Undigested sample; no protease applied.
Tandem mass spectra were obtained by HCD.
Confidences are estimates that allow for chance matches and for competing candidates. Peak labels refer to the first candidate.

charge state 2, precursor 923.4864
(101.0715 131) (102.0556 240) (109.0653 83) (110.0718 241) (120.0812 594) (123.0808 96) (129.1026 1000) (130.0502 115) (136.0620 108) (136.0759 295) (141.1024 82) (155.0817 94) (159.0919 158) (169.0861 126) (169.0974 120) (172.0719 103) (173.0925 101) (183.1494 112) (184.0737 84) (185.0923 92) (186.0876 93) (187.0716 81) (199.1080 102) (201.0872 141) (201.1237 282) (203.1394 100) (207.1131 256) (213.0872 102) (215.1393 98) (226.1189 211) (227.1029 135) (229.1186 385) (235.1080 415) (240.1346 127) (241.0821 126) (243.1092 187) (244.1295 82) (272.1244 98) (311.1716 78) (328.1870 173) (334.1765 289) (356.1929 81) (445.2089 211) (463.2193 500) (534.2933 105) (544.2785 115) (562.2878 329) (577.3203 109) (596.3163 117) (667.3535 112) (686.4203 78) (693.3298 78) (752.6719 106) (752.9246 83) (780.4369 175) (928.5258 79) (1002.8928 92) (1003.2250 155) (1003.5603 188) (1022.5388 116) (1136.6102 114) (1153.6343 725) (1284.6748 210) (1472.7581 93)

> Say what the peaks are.
m/z 203.1394: y2 +AL
m/z 686.4203: y7
m/z 928.5258: y9 +NQ
m/z 1153.6343: y11 +PQ
m/z 577.3203: y11^2
m/z 1284.6748: y12 +M
m/z 235.1080: b2 +SF
m/z 334.1765: b3 +V
m/z 463.2193: b4 +E
m/z 562.2878: b5 +V
m/z 693.3298: b6 +M
m/z 1472.7581: b13
m/z 356.1929: y4-18
m/z 1136.6102: y11-17
m/z 445.2089: b4-18
m/z 544.2785: b5-18
m/z 207.1131: a2
m/z 534.2933: a5
m/z 243.1092: internal GNA
m/z 328.1870: internal VEV
m/z 596.3163: internal PQNQK
m/z 667.3535: internal PQNQKA
m/z 101.0715: Imm-Q
m/z 102.0556: Imm-E
m/z 120.0812: Imm-F

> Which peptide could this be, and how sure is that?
{"SFVEVMPQNQKAIGNAL": "99%"}

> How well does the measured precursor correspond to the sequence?
The calculated m/z comes out at 923.4800, for an error of +6.9 ppm.

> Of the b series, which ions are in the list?
b2, b3, b4, b5, b6 and b13.

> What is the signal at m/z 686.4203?
The ion observed at m/z 686.4203 is y7. It represents the last 7 residues (KAIGNAL), charge 1+.

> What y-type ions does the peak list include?
y2, y7, y9, y11 and y12.